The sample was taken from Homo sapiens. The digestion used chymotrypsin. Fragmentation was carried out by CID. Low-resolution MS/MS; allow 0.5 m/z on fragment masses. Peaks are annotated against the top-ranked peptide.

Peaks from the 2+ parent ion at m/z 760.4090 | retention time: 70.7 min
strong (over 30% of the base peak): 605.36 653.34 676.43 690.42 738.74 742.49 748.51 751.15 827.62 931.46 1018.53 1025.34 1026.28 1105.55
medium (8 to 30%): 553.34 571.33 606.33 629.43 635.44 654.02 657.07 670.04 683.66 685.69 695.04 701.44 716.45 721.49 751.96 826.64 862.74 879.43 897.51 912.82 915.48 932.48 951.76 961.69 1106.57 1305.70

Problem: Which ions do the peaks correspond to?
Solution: 605.36 = y5; 676.43 = y6 +A; 931.46 = y9 +PAS; 1018.53 = y10 +S; 1105.55 = y11 +S; 553.34 = y11^2; 1305.70 = y13 +SI; 653.34 = y13^2; 915.48 = b10; 670.04 = b14^2; 571.33 = b6-H2O; 897.51 = b10-H2O; 751.15 = p-H2O^2; 606.33 = y5 iso1; 932.48 = y9 iso1; 1106.57 = y11 iso1

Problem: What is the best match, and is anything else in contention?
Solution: TISISSPASAPIGRY
Estimated confidence: very high
Runners-up: none

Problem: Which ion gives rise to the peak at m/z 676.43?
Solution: The peak at m/z 676.43 is assigned to y6, which represents the last 6 residues (APIGRY), charge 1+.